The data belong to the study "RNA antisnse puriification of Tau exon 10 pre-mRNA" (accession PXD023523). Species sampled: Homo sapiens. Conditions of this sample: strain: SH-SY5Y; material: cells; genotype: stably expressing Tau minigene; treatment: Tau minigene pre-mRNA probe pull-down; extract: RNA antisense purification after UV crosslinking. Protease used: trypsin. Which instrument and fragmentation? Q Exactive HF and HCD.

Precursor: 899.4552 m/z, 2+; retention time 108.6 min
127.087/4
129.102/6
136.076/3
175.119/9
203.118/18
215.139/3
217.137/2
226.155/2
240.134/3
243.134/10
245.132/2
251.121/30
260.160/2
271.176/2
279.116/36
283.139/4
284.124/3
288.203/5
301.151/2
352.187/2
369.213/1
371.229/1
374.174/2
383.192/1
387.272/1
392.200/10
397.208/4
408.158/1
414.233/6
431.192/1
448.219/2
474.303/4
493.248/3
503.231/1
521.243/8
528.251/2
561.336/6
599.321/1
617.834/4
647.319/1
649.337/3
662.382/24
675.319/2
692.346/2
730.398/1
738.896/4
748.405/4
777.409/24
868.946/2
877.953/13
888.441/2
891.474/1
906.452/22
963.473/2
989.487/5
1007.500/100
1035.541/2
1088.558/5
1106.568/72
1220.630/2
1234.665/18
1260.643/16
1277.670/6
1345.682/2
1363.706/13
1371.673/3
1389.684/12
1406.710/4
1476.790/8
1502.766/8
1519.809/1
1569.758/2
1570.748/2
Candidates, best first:
  FMLEK(+43.01)VTEDTSSVLR, 90%
Elemental formula: C77H128N20O27S
Calculated monoisotopic mass: 1796.8979 Da
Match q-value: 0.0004
From protein: Propionyl-CoA carboxylase alpha chain, mitochondrial (PCCA, P05165)
Protein positions: 649-663
Organism: Homo sapiens
Stretches of unproven order: F1-M2
Labelled peaks:
- y1, 175.119
- int. LE-CO, 215.139
- int. ML-CO, 217.137
- int. LE, 243.134
- int. ML, 245.132
- a2, 251.121
- y2-NH3, 271.176
- b2, 279.116
- int. EK(+43.01)-H2O, 283.139
- y2, 288.203
- int. EK(+43.01), 301.151
- int. MLE, 374.174
- y3, 387.272
- b3, 392.200
- int. LEK(+43.01), 414.233
- y4, 474.303
- a4, 493.248
- b4-H2O, 503.231
- b4, 521.243
- y5, 561.336
- y6, 662.382
- b5-NH3, 675.319
- b5, 692.346
- y7, 777.409
- y8-H2O, 888.441
- y8, 906.452
- y9-H2O, 989.487
- y9, 1007.500
- y10-H2O, 1088.558
- y10, 1106.568
- y11-NH3, 1260.643
- y11, 1277.670
- y12-NH3, 1389.684
- y12, 1406.710
- y13-NH3, 1502.766
- y13, 1519.809